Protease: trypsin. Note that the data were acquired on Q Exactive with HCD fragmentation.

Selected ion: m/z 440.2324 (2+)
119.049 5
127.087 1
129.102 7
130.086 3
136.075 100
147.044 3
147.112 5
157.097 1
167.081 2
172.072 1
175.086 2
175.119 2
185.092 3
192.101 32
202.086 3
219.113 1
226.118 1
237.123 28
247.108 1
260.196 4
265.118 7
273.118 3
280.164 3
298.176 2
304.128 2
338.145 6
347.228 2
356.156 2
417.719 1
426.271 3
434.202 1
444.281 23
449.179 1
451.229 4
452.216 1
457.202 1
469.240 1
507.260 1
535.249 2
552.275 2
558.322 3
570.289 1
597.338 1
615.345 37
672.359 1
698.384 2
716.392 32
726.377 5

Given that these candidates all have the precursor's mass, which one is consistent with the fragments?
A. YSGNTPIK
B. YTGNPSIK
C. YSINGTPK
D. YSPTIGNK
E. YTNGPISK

Option B, YTGNPSIK. For the b and y ions, the match counts are 3 for A, 8 for B, 3 for C, 2 for D and 6 for E.

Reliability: very strong, 99%
What each peak is:
| m/z | ion |
|---|---|
| 136.075 | immonium Y |
| 615.345 | y_6+ |
| 716.392 | y_7+ |
| 237.123 | a_2+ |
| 444.281 | y_4+ |
| 265.118 | b_2+ |
| 129.102 | y_1-H2O+ |
| 147.112 | y_1+ |
| 260.196 | y_2+ |
| 130.086 | y_1-NH3+ |
| 280.164 | PSI-H2O internal |
| 185.092 | PS internal |
| 558.322 | y_5+ |
| 273.118 | TGN internal |
| 426.271 | y_4-H2O+ |
| 698.384 | y_7-H2O+ |
| 298.176 | PSI internal |
| 347.228 | y_3+ |
| 356.156 | GNPS internal |
| 167.081 | PS-H2O internal |
| 304.128 | b_3-H2O+ |
| 247.108 | b_2-H2O+ |
| 157.097 | PS-CO internal |
| 597.338 | y_6-H2O+ |
| 172.072 | GN internal |